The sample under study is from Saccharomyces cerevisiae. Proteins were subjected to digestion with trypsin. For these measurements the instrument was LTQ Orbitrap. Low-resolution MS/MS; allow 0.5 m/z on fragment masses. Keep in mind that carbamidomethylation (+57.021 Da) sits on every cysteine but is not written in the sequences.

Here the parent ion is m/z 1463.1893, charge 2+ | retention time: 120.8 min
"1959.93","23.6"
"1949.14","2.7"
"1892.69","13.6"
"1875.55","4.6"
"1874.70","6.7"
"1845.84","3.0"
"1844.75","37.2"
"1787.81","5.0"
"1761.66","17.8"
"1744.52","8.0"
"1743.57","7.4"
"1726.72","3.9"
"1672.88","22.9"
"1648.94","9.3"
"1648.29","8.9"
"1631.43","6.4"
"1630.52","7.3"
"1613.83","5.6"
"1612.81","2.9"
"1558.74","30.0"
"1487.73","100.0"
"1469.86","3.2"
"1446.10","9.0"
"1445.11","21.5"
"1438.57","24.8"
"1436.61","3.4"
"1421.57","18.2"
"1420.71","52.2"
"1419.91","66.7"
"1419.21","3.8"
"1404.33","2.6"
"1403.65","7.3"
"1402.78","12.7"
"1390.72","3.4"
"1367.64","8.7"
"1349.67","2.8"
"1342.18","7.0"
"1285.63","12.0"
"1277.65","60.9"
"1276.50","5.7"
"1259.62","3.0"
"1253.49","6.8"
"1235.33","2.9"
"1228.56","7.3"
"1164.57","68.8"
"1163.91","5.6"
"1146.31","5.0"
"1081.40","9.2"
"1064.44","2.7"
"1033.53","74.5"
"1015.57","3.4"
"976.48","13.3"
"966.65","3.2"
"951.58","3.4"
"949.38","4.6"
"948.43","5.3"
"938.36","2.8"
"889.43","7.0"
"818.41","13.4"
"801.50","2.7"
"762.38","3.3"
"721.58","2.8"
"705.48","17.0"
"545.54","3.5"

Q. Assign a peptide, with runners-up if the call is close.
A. ELLNEYGFDGDNAPIIMGSALCALEGR
Certainty: high, 99%

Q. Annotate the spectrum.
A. y6 705.48, b6 762.38, y7 818.41, y8 889.43, a8 938.36, b8-H2O 948.43, y9 976.48, y10-H2O 1015.57, y10 1033.53, b9-NH3 1064.44, b9 1081.40, y11 1164.57, y23++ 1228.56, b11 1253.49, y12-H2O 1259.62, y12 1277.65, y24++ 1285.63, y25++ 1342.18, b12-H2O 1349.67, b12 1367.64, y13 1390.72, b13 1438.57, y14-H2O 1469.86, y14 1487.73, y15 1558.74, b15 1648.94, y16 1672.88, b16 1761.66, y17 1787.81, y18 1844.75, y18 13C 1845.84, b17 1892.69, y19 1959.93

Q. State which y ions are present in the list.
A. y6, y7, y8, y9, y10, y11, y12, y13, y14, y15, y16, y17, y18, y19, y23, y24 and y25.